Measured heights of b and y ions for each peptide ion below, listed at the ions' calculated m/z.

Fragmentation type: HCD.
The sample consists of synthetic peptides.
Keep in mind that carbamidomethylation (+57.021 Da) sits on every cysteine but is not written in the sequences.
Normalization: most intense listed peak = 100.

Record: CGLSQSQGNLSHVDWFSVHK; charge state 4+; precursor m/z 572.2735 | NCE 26
  147.113/5.2 [y1]
  218.059/7.5 [b2]
  284.172/7.6 [y2]
  309.174/0.7 [y5++]
  331.143/18.9 [b3]
  383.240/1.0 [y3]
  402.214/3.4 [y6++]
  418.175/9.4 [b4]
  470.272/7.7 [y4]
  509.256/6.2 [y13+++]
  509.261/6.2 [y8++]
  546.234/20.1 [b5]
  551.943/3.3 [y14+++]
  577.791/6.7 [y9++]
  580.953/4.0 [y15+++]
  617.341/5.1 [y5]
  621.307/14.6 [y10++]
  633.266/6.3 [b6]
  635.286/3.0 [b12++]
  677.849/10.0 [y11++]
  734.870/13.6 [y12++]
  742.333/3.0 [b14++]
  763.381/100.0 [y13++]
  803.420/6.0 [y6]
  827.410/12.1 [y14++]
  870.926/14.2 [y15++]
  918.447/8.8 [y7]
  1017.515/4.0 [y8]
  1154.574/1.3 [y9]
  1241.606/1.4 [y10]

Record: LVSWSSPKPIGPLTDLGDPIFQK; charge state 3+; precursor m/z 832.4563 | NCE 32
  147.113/12.0 [y1]
  213.160/44.3 [b2]
  268.166/6.1 [y4++]
  275.171/13.0 [y2]
  300.192/14.0 [b3]
  422.240/34.8 [y3]
  486.271/8.1 [b4]
  573.303/4.1 [b5]
  632.377/100.0 [y5]
  672.364/4.3 [y12++]
  747.404/8.0 [y6]
  804.425/32.6 [y7]
  805.943/6.4 [y15++]
  917.509/20.1 [y8]
  918.517/17.9 [y17++]
  962.033/3.2 [y18++]
  1005.549/12.4 [y19++]
  1032.536/15.7 [y9]
  1095.620/7.1 [b10]
  1098.589/3.7 [y20++]
  1133.584/24.5 [y10]
  1142.105/14.4 [y21++]
  1152.641/9.3 [b11]
  1343.721/5.1 [y12]
  1400.742/8.4 [y13]
  1610.879/9.8 [y15]

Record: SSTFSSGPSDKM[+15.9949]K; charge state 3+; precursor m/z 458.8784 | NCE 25
  147.113/5.3 [y1]
  175.071/27.9 [b2]
  361.181/6.3 [y6++]
  389.692/7.1 [y7++]
  422.243/4.6 [y3]
  433.208/21.1 [y8++]
  476.724/66.4 [y9++]
  550.258/72.8 [y10++]
  600.782/100.0 [y11++]
  644.298/36.5 [y12++]
  721.355/4.9 [y6]
  778.376/5.6 [y7]
  865.408/6.9 [y8]
  952.440/11.4 [y9]

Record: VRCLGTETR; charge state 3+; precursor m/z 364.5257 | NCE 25
  175.119/19.9 [y1]
  208.607/16.6 [b3++]
  253.632/11.2 [y4++]
  256.177/12.9 [b2]
  276.167/75.6 [y2]
  293.660/6.9 [b5++]
  344.184/7.5 [b6++]
  405.209/61.4 [y3]
  416.207/100.0 [b3]
  496.751/19.8 [y8++]
  506.257/62.9 [y4]
  529.292/26.0 [b4]
  563.278/54.2 [y5]
  586.313/40.3 [b5]